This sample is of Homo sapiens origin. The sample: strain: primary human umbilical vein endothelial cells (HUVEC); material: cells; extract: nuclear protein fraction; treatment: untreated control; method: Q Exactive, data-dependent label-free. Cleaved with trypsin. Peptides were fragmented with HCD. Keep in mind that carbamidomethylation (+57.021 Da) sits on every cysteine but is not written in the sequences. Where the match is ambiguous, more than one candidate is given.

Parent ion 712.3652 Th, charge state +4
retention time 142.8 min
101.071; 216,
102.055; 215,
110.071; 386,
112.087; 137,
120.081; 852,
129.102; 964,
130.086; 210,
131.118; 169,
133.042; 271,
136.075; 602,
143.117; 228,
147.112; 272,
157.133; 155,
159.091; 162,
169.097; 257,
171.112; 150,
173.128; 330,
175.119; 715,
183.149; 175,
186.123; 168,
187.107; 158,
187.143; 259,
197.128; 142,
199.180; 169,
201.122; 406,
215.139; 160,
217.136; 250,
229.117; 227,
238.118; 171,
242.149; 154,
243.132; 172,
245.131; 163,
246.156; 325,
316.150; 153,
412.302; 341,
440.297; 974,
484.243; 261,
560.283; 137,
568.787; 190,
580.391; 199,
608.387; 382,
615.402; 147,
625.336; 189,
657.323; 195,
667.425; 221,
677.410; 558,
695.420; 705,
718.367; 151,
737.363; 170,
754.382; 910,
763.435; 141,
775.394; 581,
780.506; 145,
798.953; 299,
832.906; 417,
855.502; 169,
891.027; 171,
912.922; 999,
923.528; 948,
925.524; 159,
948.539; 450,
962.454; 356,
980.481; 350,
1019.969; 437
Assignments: y1 at 175.119; y2 at 246.156; y5 at 560.283; y6 at 657.323; y7 at 754.382; y9 at 980.481; y10^2 at 568.787; y11^2 at 625.336; y12^2 at 718.367; y13^2 at 775.394; y14^2 at 832.906; y15^2 at 912.922; y16^2 at 962.454; y17^2 at 1019.969; b4 at 440.297; b6 at 608.387; b7 at 695.420; b9 at 923.528; y7-NH3 at 737.363; b7-H2O at 677.410; a4 at 412.302; a6 at 580.391; a7 at 667.425; AV-CO internal at 143.117; PA internal at 169.097; AV internal at 171.112; SL-CO internal at 173.128; VP internal at 197.128; SL internal at 201.122; LD internal at 229.117; SLD internal at 316.150; Imm-Q at 101.071; Imm-E at 102.055; Imm-R-NH3 at 112.087; Imm-C(cam) at 133.042; Imm-W at 159.091
Proposed peptide: RLAVPASLDVCDNWLRPEPPGQEAR
Assignment confidence: 99%
Elemental formula: C123H196N38O38S
Calculated monoisotopic mass: 2845.4293 Da
Mass error: +0.8 ppm
From protein: MICAL-like protein 2 (MICALL2, Q8IY33)
Precursor neutral mass: 2845.432 Da
Stretches of unproven order: R1-V4, P5-A6, P17-E18, G21-E23